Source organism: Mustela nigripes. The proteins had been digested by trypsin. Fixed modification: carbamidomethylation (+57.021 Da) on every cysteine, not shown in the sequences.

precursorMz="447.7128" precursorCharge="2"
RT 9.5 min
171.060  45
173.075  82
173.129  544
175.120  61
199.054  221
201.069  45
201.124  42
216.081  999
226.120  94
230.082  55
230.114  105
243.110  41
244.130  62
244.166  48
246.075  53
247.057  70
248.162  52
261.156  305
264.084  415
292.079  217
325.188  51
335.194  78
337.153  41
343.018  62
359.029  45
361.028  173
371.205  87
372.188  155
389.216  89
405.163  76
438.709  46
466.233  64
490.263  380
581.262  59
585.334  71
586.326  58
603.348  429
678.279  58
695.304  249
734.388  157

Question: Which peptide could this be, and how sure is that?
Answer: CMLTQNK, probability 99%

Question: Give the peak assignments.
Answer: 603.348 is y5, 264.084 is a2, 490.263 is y4, 261.156 is y2, 292.079 is b2, 734.388 is y6, 372.188 is y3-NH3, 230.114 is TQ internal, 389.216 is y3, 371.205 is y3-H2O, 405.163 is b3, 585.334 is y5-H2O, 244.130 is y2-NH3, 586.326 is y5-NH3, 438.709 is parent-H2O++, 243.110 is QN internal

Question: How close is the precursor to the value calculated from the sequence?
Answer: The theoretical value, m/z 447.7122, yields a relative error of +1.3 ppm.

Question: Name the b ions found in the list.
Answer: b2 and b3.

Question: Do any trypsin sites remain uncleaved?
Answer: Zero.

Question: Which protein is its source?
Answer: Double-headed protease inhibitor, submandibular gland (LOC101672856, A0A8U0SRW8, Mustela putorius), residues 89 to 95; it is shared, with other genes numbering 2.